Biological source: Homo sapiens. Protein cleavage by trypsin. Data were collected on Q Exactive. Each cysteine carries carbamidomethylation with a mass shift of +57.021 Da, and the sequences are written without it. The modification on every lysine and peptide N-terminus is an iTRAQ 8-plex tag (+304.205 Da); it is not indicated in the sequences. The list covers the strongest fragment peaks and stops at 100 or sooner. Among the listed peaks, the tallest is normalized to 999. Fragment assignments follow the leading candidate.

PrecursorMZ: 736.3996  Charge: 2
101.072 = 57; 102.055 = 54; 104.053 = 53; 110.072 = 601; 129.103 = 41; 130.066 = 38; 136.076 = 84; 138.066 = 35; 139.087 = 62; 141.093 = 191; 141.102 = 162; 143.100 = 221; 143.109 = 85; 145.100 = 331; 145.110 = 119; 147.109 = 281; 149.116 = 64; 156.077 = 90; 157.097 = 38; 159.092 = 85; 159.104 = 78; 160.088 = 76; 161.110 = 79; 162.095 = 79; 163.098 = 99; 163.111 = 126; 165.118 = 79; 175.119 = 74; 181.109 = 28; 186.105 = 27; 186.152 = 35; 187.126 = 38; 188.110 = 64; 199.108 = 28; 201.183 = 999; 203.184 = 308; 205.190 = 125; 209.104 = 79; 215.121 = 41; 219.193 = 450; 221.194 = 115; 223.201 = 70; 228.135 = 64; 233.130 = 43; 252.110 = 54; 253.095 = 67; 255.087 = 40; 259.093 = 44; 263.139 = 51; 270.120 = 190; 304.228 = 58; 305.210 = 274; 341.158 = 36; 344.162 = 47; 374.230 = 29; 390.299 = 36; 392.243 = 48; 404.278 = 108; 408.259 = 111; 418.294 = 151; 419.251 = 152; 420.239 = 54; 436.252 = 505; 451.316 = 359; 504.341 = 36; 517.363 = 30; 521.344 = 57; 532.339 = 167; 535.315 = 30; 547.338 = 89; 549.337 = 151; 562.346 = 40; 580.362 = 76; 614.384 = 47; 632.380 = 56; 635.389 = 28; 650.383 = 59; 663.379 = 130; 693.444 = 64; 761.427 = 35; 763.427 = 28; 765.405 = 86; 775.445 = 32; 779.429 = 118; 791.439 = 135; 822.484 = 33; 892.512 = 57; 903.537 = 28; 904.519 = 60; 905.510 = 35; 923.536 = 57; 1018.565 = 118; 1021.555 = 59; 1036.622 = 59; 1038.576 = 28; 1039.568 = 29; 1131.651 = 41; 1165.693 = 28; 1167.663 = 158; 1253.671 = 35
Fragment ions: 270.120 [y2 +HN], 341.158 [y3 +A], 419.251 [b1 +N], 532.339 [b2 +L], 663.379 [b3 +M], 791.439 [b4 +Q], 904.519 [b5 +L], 1018.565 [b6 +N], 1131.651 [b7 +L], 252.110 [y2-H2O], 253.095 [y2-NH3], 504.341 [a2], 635.389 [a3], 101.072 [imm. Q], 104.053 [imm. M], 110.072 [imm. H], 305.210 [cleaved tag]
Peptide candidates:
1. NLMQLNLAHN | 0.90
Formula: C56[13C]7H106N19[15N]O18S | Calculated mass: 1470.7920 Da | Error: -5.0 ppm | Explained intensity: 21% | Bonds covered: 8 of 9 | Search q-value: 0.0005 | Protein match: Prolargin (PRELP, P51888) | Taxon: Homo sapiens | Measured neutral mass: 1470.785 Da | Termini: one end was not made by the enzyme | Residues the ladder does not order: H9-N10